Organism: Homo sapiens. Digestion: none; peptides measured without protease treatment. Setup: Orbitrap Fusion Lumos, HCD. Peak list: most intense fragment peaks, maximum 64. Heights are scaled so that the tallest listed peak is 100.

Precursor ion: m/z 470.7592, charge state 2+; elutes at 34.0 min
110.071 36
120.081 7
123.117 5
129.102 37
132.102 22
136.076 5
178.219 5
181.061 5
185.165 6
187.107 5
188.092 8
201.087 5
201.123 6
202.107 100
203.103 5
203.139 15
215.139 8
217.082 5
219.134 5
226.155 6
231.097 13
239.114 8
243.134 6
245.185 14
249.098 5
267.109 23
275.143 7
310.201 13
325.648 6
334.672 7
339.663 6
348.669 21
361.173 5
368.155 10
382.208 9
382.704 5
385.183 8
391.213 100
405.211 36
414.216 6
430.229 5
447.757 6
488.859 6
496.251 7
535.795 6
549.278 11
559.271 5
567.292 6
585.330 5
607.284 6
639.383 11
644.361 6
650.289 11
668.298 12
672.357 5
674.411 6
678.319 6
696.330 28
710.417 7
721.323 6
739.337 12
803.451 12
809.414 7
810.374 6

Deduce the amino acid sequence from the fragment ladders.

The precursor's neutral mass is 939.504 Da, given m/z 470.7592 and charge 2+.

From a start of water plus a proton (19.018), the y ions read from the C-terminal end:
y1 132.102: +113.084 = L/I
y2 245.185: +113.083 = L/I
y(n) 674.411: +429.226 = a gap, left open
y(n) 803.451: +129.040 = E
Between the last y ion and the whole peptide (MH+): 137.06 = H

The b ladder begins at 1.007 (a proton) and is read from the N-terminus:
b2 267.109: +266.102 = a gap consistent with E + H
b3 368.155: +101.046 = T
b4 496.251: +128.096 = K
b5 567.292: +71.041 = A
b6 696.330: +129.038 = E
b7 809.414: +113.084 = L/I
From the final b ion to the full peptide (MH+, water subtracted): 113.09 = L/I

HETKAEII, calculated mass 939.503 Da, is the peptide that was matched. The ladders do not distinguish L from I.

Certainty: 99%
Explained peaks:
405.211 b7 2+
110.071 imm H
696.330 b6
267.109 b2
132.102 y1
348.669 b6 2+
245.185 y2
803.451 y7
549.278 b5-H2O
368.155 b3
239.114 a2
275.143 b5-H2O 2+
496.251 b4
809.414 b7
674.411 y6
678.319 b6-H2O
567.292 b5
339.663 b6-H2O 2+
430.229 int. ETKA
249.098 b2-H2O